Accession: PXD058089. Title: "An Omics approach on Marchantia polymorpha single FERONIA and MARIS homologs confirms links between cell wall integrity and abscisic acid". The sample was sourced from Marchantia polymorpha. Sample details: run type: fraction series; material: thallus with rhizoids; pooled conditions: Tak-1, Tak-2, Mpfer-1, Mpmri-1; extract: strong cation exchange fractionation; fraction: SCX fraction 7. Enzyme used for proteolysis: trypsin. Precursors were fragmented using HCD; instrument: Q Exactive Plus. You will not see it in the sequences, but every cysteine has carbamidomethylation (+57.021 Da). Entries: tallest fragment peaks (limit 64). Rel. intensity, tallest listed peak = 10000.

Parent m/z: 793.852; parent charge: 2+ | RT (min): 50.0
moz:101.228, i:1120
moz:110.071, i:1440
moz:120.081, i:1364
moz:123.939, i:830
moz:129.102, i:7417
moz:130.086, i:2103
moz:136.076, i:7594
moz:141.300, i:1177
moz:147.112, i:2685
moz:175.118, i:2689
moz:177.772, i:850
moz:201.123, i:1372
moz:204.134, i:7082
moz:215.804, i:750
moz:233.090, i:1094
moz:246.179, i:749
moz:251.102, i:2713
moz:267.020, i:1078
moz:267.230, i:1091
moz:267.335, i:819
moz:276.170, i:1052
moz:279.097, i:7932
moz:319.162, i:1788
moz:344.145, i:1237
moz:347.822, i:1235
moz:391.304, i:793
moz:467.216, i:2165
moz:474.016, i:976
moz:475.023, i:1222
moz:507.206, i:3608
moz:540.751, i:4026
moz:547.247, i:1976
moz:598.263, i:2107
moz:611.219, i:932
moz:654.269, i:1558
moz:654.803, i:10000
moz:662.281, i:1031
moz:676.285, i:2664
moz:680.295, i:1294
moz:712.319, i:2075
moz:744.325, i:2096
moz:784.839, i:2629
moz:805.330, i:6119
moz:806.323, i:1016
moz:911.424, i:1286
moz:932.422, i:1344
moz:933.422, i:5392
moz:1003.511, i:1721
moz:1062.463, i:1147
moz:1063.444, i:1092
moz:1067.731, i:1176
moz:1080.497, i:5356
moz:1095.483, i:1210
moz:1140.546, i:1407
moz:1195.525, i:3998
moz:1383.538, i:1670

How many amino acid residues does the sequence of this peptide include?
Peptide length = 13 residues.

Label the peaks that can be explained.
y1 +K	147.11
y2 +G	204.13
y3 +D	319.16
y5 +NN	547.25
y6 +E	676.29
y7 +E	805.33
y8 +K	933.42
y8(2+)	467.22
y9 +F	1080.50
y9(2+)	540.75
y10 +D	1195.53
y10(2+)	598.26
y11(2+) +L	654.80
y12(2+) +D	712.32
b2 +YD	279.10
b4 +LD	507.21
b5 +F	654.27
b7 +KE	911.42
y1-18	129.10
y1-17	130.09
a2	251.10
parent-18(2+)	784.84
FK internal	276.17
DLD internal	344.15
Imm-F	120.08
Imm-Y	136.08

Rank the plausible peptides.
YDLDFKEENNDGK
Match confidence: 0.99

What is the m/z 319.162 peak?
Assignment for m/z 319.162: y3, i.e. the last 3 residues (DGK), charge 1+.